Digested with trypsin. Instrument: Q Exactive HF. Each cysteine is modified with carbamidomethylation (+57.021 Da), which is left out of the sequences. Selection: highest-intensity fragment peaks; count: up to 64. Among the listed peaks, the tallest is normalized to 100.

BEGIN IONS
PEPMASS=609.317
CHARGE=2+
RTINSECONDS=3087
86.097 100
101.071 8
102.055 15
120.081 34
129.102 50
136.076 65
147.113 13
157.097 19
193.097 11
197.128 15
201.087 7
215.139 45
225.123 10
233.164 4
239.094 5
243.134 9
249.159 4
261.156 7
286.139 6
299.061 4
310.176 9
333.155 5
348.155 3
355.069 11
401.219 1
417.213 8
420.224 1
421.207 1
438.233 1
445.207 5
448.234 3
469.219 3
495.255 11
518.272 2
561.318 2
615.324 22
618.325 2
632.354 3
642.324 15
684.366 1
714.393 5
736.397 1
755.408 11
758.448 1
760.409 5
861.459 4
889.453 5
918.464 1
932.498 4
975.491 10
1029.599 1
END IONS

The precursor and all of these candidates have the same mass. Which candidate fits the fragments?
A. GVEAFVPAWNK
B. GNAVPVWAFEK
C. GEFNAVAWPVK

It is A, GVEAFVPAWNK. Matching the b and y ions to the spectrum gives 9 for A, 1 for B and 1 for C.

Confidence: 99%
Assignments: {"102.055": "imm(E)", "120.081": "imm(F)", "129.102": "a2", "147.113": "y1", "157.097": "b2", "261.156": "y2", "286.139": "b3", "348.155": "internal EAF", "469.219": "internal PAWN", "518.272": "y4", "615.324": "y5", "714.393": "y6", "861.459": "y7", "932.498": "y8"}